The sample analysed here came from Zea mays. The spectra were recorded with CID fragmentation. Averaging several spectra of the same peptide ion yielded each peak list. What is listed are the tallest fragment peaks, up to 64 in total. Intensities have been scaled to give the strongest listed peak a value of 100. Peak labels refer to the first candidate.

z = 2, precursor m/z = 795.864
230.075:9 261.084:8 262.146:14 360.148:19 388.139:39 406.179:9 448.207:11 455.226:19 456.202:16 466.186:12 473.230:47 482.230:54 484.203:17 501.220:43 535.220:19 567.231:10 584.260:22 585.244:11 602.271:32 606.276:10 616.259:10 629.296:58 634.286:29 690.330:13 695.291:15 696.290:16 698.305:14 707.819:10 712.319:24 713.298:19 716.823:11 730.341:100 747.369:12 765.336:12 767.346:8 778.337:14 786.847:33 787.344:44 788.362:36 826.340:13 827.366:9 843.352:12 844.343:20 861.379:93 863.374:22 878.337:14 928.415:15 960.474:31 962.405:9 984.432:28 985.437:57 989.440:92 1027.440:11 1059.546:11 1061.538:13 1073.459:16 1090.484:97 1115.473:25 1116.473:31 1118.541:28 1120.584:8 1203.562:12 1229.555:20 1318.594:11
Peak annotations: 262.146 [y2]; 482.230 [y4]; 629.296 [y5]; 989.440 [y8]; 1090.484 [y9]; 1203.562 [y10]; 1318.594 [y11]; 716.823 [y12²⁺]; 767.346 [y13²⁺]; 388.139 [b4]; 501.220 [b5]; 602.271 [b6]; 861.379 [b8]; 962.405 [b9]; 1073.459 [y9-NH3]; 707.819 [y12-H2O²⁺]; 484.203 [b5-NH3]; 584.260 [b6-H2O]; 585.244 [b6-NH3]; 712.319 [b7-H2O]; 713.298 [b7-NH3]; 843.352 [b8-H2O]; 844.343 [b8-NH3]; 360.148 [a4]; 473.230 [a5]; 786.847 [precursor-H2O²⁺]; 787.344 [precursor-NH3²⁺]; 230.075 [int(ND)]
Peptide matches:
* GTNDLTQMTFGYSR [99%]
PTMs: none
Theoretical neutral mass: 1589.7144 Da
Intensity explained: 55%
Stretches of unproven order: Q7-M8, G11-Y12, S13-R14